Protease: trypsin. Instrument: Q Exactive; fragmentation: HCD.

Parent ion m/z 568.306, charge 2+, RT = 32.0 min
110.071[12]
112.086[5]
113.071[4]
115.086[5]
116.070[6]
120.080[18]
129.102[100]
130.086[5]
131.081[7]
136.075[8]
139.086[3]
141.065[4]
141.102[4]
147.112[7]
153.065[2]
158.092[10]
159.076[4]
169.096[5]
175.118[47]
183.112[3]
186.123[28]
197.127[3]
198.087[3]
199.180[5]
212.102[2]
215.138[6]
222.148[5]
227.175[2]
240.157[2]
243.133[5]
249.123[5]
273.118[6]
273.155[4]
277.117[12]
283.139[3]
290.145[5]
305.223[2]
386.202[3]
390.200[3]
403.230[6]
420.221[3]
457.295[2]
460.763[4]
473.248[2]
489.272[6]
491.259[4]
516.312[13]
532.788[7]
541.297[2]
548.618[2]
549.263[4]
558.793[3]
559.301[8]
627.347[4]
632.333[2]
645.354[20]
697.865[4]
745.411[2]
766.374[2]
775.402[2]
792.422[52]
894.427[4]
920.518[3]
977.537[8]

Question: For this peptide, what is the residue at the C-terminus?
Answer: It is arginine (R).

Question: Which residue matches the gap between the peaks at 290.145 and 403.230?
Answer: The difference is 113.085, which corresponds to leucine or isoleucine (L/I), residue mass 113.084.

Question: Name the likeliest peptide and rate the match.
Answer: ASGKFELLDR
P(correct): 99%
Runners-up: nothing close

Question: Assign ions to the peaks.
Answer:
112.086  immonium R-NH3
120.080  immonium F
131.081  a2
141.065  b2-H2O
158.092  y1-NH3
159.076  b2
175.118  y1
186.123  internal-GK
198.087  b3-H2O
199.180  internal-LL-CO
215.138  internal-EL-CO
227.175  internal-LL
243.133  internal-EL
249.123  internal-FE-CO
273.118  y2-NH3
273.155  internal-SGK
277.117  internal-FE
290.145  y2
386.202  y3-NH3
390.200  internal-FEL
403.230  y3
420.221  internal-SGKF
460.763  y7++
473.248  b5-H2O
489.272  y8++
491.259  b5
516.312  y4
532.788  y9++
559.301  parent-H2O++
627.347  y5-H2O
645.354  y5
775.402  y6-NH3
792.422  y6
920.518  y7
977.537  y8